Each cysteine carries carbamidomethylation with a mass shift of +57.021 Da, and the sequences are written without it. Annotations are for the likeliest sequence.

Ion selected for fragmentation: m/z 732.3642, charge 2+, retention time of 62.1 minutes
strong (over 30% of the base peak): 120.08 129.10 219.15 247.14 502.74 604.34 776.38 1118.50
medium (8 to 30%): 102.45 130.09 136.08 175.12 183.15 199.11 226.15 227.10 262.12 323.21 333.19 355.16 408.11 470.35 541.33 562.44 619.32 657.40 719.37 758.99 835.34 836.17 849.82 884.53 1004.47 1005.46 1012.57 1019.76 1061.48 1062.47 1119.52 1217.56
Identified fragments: 219.15 -> a2, 120.08 -> immonium F, 247.14 -> b2, 1118.50 -> y12, 776.38 -> y8, 604.34 -> y6, 502.74 -> y10++, 1004.47 -> y10, 175.12 -> y1, 1061.48 -> y11, 333.19 -> y3, 1217.56 -> y13, 719.37 -> y7
Sequence: FVVGGPMGDTGLTGR, 99%
Modifications: none | Chemical formula: C63H102N18O20S | Bonds covered: 9 of 14 | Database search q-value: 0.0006 | From protein: S-adenosylmethionine synthase (metK, A0A0K2G880) | Measured neutral mass: 1462.714 Da | Residues whose order the peaks leave open: F1-V2, P6-M7, T10-L12, T13-G14

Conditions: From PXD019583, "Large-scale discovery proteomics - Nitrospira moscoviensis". The origin of the sample is Nitrospira moscoviensis. Sample details: run type: fraction series; strain: M-1; genome: NZ_CP011801.1; material: cells; medium: NOB mineral salts medium with nitrite; setting: membrane bioreactor, steady state; extract: soluble protein fraction, high pH reversed-phase fractionated; fraction: high pH fraction 5. Digestion of the proteins employed trypsin. Data acquired on Q Exactive.